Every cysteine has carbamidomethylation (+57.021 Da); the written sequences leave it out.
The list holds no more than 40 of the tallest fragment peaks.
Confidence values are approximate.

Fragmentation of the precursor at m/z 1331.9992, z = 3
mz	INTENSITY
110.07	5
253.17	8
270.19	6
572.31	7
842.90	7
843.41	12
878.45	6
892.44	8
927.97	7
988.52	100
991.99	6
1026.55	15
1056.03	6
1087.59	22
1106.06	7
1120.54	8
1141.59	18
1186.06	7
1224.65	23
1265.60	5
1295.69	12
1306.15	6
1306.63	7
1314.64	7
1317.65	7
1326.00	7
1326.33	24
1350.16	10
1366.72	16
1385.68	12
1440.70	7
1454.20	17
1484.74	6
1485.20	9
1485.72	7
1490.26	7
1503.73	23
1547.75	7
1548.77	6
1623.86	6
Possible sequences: {"IRPHIFFDDQMFHVAGAQEMGTVAAHVPYGVAQTPR": "90%"}
Mods: none | Chemical formula: C180H269N51O49S2 | Precursor error: +4.8 ppm | Intensity explained: 86% | Backbone bonds with an ion: 17 of 35 | Protein match: Cytosolic 5'-nucleotidase 1A (NT5C1A, Q9BXI3) | Protein positions: 321-356 | Species: Homo sapiens | Order not fixed by the main ion series: I1-R2, P3-D8, Q10-F12, G16-A17, G21-V23, P28-V31, A32-R36
What each peak is: y9 (988.52), precursor-17^3 (1326.33), b27^2 (1503.73), y11 (1224.65), y10 (1087.59), b9 (1141.59), b26^2 (1454.20), y13 (1366.72), b8 (1026.55), y12 (1295.69), b13^2 iso1 (843.41), b25^2 (1385.68), b24^2 (1350.16), b2-17 (253.17), b19^2 (1120.54), b14^2 (892.44), y22^2 (1106.06), b20^2 (1186.06), b23^2 (1314.64), b12 (1547.75), b15^2 (927.97), y5 (572.31), precursor-18^3 (1326.00), b13^2 (842.90), b2 (270.19), y16 (1623.86), b18^2 (1056.03), y28^2 (1484.74), b17^2 (991.99), imm(H) (110.07)

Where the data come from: Sample organism: Homo sapiens. Enzyme used for proteolysis: trypsin. The fragmentation method was HCD.